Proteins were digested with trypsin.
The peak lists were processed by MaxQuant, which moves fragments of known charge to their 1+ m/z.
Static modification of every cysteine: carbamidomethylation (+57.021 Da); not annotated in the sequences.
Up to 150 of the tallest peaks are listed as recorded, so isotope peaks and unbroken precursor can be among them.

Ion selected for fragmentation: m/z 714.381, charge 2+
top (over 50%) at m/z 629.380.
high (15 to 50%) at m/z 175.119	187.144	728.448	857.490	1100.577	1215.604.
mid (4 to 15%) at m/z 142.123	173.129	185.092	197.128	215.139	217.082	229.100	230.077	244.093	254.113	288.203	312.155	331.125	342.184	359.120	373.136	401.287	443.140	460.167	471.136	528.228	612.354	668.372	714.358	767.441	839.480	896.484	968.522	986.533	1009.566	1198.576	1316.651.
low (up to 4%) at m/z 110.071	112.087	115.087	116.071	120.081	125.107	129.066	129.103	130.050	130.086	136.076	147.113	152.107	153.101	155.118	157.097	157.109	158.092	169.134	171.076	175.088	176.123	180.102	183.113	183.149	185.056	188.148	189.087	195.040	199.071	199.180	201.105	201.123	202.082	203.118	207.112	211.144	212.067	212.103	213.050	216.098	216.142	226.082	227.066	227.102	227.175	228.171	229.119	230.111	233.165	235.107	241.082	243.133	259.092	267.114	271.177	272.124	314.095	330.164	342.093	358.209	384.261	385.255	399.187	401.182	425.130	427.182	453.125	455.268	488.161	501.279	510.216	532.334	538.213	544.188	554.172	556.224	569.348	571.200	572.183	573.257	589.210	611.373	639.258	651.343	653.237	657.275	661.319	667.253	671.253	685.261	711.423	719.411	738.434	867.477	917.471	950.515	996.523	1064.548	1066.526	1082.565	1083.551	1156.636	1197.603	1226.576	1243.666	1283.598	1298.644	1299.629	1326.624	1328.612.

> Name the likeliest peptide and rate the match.
SPSFIEVPGEPIR
How sure: 99%

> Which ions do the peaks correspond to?
ion	m/z
R-NH3 immonium	112.087
F immonium	120.081
a2+	157.097
y1-H2O+	157.109
y1-NH3+	158.092
y1+	175.119
y1+ isotope	176.123
b2+	185.092
b3-H2O+	254.113
y2-NH3+	271.177
b3+	272.124
y2+	288.203
y3+	385.255
b4-H2O+	401.182
y6-NH3+	651.343
b6+	661.319
y6+	668.372
y7+	767.441
y8+	896.484
y9+	1009.566
y10+	1156.636
y11+	1243.666

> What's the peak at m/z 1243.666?
The peak at m/z 1243.666 belongs to y11+, i.e. the last 11 residues (SFIEVPGEPIR), charge 1+.

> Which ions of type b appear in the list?
b2, b3 and b6.

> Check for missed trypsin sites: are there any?
There are none.

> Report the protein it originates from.
DE-cadherin isoform X1 (LOC118278161, A0A9R0F0N8, Spodoptera frugiperda), residues 290 to 302; number of other genes with the same peptide: 1.